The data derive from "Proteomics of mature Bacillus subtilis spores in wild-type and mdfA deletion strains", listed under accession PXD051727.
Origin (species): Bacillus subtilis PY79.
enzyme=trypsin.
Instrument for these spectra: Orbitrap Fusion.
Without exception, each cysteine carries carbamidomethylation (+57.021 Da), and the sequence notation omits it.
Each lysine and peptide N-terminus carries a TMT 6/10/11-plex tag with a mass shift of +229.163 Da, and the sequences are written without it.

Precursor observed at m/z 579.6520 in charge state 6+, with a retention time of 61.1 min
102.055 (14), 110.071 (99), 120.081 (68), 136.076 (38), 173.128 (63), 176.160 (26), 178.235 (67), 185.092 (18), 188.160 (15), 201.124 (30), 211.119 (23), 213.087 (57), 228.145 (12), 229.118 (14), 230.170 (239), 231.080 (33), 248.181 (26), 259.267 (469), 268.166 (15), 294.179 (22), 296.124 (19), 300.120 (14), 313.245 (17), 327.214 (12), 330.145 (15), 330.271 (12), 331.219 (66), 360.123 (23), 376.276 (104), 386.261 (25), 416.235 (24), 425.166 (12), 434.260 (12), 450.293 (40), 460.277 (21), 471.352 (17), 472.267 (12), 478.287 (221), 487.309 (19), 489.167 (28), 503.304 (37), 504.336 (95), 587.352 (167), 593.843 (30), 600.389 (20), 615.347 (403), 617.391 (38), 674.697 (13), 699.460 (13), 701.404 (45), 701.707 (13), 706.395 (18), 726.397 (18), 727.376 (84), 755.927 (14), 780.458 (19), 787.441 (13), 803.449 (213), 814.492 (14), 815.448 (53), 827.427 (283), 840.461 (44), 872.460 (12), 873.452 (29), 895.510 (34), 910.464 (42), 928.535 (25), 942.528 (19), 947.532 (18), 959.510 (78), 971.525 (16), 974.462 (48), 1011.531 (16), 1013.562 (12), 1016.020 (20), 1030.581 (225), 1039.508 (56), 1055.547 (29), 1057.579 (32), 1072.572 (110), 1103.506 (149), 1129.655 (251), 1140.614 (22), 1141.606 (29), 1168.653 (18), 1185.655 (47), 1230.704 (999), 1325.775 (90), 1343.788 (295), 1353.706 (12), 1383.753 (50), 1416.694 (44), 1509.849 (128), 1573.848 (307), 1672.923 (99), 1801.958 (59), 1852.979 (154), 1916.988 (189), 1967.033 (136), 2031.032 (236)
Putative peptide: TFHPDM[Oxidation]EIKVEDNVLTVARPSDQK (very high)
Mods: oxidation on M6; Formula: C144[13C]12H253N36[15N]3O47S; Calculated monoisotopic mass: 3471.8640 Da; Precursor error: +1.2 ppm; Bond coverage: 19 of 23; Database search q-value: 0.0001; Taxon: Bacillus subtilis
Annotation:
- 1230.704: y9
- 615.347: b3
- 1573.848: b9
- 1343.788: y10
- 827.427: b5
- 1129.655: y8
- 230.170: intact tag
- 2031.032: b13
- 1030.581: y7
- 478.287: b2
- 803.449: y5
- 1916.988: b12
- 587.352: a3
- 1852.979: b12-CH4SO
- 1103.506: b7
- 1967.033: b13-CH4SO
- 1509.849: b9-CH4SO
- 376.276: y1
- 110.071: imm. H
- 1672.923: b10
- 504.336: y2
- 1325.775: y10-H2O
- 959.510: internal PDM[Oxidation]EIK
- 120.081: imm. F
- 331.219: b1
- 173.128: internal TV-CO
- 1801.958: b11
- 213.087: internal PD
- 1039.508: b7-CH4SO
- 974.462: b6
- 701.404: internal KVED
- 910.464: b6-CH4SO
- 450.293: a2
- 201.124: internal TV
- 489.167: internal PDM[Oxidation]E
- 360.123: internal PDM[Oxidation]
- 460.277: b2-H2O
- 1016.020: b13^2
- 942.528: y6-NH3
- 487.309: y2-NH3
- 185.092: internal PS
- 706.395: y4
- 471.352: internal IK
- 300.120: internal PSD
- 102.055: imm. E
- 229.118: internal VE
- 699.460: internal EIKV
- 228.145: internal AR
- 327.214: internal VAR
- 1013.562: y7-NH3